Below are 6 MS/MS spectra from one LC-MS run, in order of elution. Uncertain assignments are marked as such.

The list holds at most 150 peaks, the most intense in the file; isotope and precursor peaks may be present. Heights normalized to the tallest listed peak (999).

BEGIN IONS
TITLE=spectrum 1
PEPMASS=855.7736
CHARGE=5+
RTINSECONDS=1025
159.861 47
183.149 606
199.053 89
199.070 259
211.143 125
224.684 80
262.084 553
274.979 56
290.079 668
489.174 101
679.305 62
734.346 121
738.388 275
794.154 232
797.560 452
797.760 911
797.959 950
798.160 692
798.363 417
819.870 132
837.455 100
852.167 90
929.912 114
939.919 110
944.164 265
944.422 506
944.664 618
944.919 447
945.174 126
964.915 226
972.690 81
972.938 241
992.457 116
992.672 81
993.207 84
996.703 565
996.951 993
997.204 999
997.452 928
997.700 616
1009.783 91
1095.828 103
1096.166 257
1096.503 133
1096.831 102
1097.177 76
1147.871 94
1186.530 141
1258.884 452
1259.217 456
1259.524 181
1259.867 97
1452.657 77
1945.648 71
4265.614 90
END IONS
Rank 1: C[+57.0215]EPIGC[+57.0215]DGVLFSTHTLDKC[+57.0215]GVC[+57.0215]QGDGSSC[+57.0215]THVTGNYRK isolated at M+2 (prob. 55%)
Matched peaks: 738.388 -> y6, 837.455 -> y7, 819.870 -> y15^2, 1095.828 -> y29^3, 1147.871 -> y31^3, 797.560 -> y36^5, 290.079 -> b2, 262.084 -> a2, 797.760 -> y36^5 isotope, 797.959 -> y36^5 2nd isotope, 798.160 -> y36^5 3rd isotope, 1096.166 -> y29^3 isotope, 1096.503 -> y29^3 2nd isotope, 1096.831 -> y29^3 3rd isotope

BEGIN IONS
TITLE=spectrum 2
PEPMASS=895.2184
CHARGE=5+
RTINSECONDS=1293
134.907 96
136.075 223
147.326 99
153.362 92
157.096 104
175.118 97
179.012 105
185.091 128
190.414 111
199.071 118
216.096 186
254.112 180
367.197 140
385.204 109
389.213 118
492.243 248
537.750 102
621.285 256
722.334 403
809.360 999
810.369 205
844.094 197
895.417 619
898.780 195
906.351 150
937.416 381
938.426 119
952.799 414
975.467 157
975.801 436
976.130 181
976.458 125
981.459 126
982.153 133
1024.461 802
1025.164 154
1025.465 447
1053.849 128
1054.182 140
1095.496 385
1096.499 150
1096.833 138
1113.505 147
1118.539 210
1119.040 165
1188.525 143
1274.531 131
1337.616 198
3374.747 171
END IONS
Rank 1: SPSITFEYTLLQSPHM[+15.9949]HHLPPVYYSFSEAASQSTESTER isolated at M+1 (prob. 80%)
Matched peaks: 175.118 -> y1, 492.243 -> y4, 621.285 -> y5, 722.334 -> y6, 809.360 -> y7, 937.416 -> y8, 1024.461 -> y9, 1095.496 -> y10, 185.091 -> b2, 385.204 -> b4, 1118.539 -> b19^2, 981.459 -> b25^3, 254.112 -> b3-18, 367.197 -> b4-18, 157.096 -> a2, 216.096 -> internal QS, 136.075 -> Y immonium, 810.369 -> y7 isotope, 938.426 -> y8 isotope, 1025.465 -> y9 isotope, 1096.499 -> y10 isotope, 1119.040 -> b19^2 isotope

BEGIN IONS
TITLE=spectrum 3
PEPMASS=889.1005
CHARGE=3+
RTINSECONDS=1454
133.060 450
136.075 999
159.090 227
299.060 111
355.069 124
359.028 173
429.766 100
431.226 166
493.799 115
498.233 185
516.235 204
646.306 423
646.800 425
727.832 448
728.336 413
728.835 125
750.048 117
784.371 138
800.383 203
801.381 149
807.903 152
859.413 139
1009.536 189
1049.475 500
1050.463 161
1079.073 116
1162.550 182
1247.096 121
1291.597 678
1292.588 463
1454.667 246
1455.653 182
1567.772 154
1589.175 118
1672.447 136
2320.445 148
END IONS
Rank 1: RPMDVYETGIEYIVAQGPTNQGLN (prob. 90%)
Elemental formula: C116H181N31O39S | Precursor error: -2.1 ppm | Explained intensity: 61% | From protein: ADAMTS-like protein 2 (Adamtsl2, Q7TSK7) | Position in protein: 288-311 | Termini: one end was not made by the enzyme
Matched peaks: 133.060 -> y1, 431.226 -> y4, 646.306 -> y6, 800.383 -> y8, 1049.475 -> b9, 1162.550 -> b10, 1291.597 -> b11, 1454.667 -> b12, 727.832 -> b12^2, 1567.772 -> b13, 784.371 -> b13^2, 516.235 -> b9-18^2, 136.075 -> Y immonium, 728.336 -> b12^2 isotope, 728.835 -> b12^2 2nd isotope, 801.381 -> y8 isotope

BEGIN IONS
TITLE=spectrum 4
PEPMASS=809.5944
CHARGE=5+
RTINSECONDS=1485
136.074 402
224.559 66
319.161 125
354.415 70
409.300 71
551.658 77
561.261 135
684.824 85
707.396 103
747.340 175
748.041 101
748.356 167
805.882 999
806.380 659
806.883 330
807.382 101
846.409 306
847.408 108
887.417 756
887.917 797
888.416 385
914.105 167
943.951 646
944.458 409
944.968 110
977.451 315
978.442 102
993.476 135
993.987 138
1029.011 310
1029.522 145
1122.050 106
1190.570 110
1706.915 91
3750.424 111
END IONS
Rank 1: YRRPMDVYETGIEYIVAQGPTNQGLNVMVWNQN[+0.9840]GK isolated at M+2 (prob. 85%)
Elemental formula: C178H273N49O55S2 | Explained intensity: 83% | From protein: ADAMTS-like protein 2 (Adamtsl2, Q7TSK7) | Position in protein: 286-320
Matched peaks: 319.161 -> y3, 561.261 -> y5, 747.340 -> y6, 846.409 -> y7, 977.451 -> y8, 1190.570 -> y10, 684.824 -> b11^2, 805.882 -> b13^2, 887.417 -> b14^2, 943.951 -> b15^2, 993.476 -> b16^2, 1029.011 -> b17^2, 748.041 -> b19^3, 136.074 -> Y immonium, 806.380 -> b13^2 isotope, 806.883 -> b13^2 2nd isotope, 807.382 -> b13^2 3rd isotope, 847.408 -> y7 isotope, 887.917 -> b14^2 isotope, 888.416 -> b14^2 2nd isotope, 944.458 -> b15^2 isotope

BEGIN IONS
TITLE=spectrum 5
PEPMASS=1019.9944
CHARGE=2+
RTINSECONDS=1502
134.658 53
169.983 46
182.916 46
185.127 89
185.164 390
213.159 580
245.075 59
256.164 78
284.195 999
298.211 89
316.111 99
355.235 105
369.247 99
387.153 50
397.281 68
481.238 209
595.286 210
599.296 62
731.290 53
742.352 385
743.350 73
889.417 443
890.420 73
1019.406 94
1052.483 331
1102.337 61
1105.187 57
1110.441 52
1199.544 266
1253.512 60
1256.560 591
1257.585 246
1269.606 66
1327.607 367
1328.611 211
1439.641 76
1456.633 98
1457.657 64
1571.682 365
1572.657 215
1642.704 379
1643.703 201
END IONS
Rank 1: VLALADEAGFYFFNGNYK (prob. 99%)
Elemental formula: C98H135N21O27 | Precursor error: -4.6 ppm | Explained intensity: 84% | From protein: ADAMTS-like protein 2 (Adamtsl2, Q7TSK7) | Position in protein: 253-270 | Termini: one end was not made by the enzyme
Matched peaks: 481.238 -> y4, 595.286 -> y5, 742.352 -> y6, 889.417 -> y7, 1052.483 -> y8, 1199.544 -> y9, 1256.560 -> y10, 1327.607 -> y11, 1456.633 -> y12, 1571.682 -> y13, 1642.704 -> y14, 213.159 -> b2, 284.195 -> b3, 397.281 -> b4, 1439.641 -> y12-17, 185.164 -> a2, 185.127 -> internal LA, 245.075 -> internal DE, 256.164 -> internal ALA, 298.211 -> internal LAL, 316.111 -> internal ADE, 369.247 -> internal LALA, 743.350 -> y6 isotope, 890.420 -> y7 isotope, 1328.611 -> y11 isotope, 1643.703 -> y14 isotope

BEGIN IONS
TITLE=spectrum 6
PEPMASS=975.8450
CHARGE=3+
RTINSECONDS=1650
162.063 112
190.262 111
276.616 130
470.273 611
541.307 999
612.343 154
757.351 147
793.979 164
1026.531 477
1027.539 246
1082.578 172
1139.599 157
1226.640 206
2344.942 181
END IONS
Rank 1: LLPDGC[+57.0215]TLIVGGEASTLSIWDLAAPTPR isolated at M+2 (prob. 90%)
Elemental formula: C130H211N33O41S | Explained intensity: 82% | From protein: Transducin-like enhancer protein 1 (Tle1, Q62440) | Position in protein: 538-565
Matched peaks: 470.273 -> y4, 541.307 -> y5, 612.343 -> y6, 1026.531 -> y9, 1226.640 -> y11, 757.351 -> b7, 1082.578 -> b10, 1139.599 -> b11, 1027.539 -> y9 isotope

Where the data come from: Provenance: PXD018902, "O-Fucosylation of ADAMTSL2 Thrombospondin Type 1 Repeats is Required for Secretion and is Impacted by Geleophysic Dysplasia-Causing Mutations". Organism(s): Mus musculus. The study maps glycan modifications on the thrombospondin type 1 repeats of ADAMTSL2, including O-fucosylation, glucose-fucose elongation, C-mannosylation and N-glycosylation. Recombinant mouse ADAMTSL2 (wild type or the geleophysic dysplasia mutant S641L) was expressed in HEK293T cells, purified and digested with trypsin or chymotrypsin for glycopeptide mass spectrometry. Proteins were proteolysed with trypsin. Fragmentation was carried out by HCD, with Q Exactive as the instrument.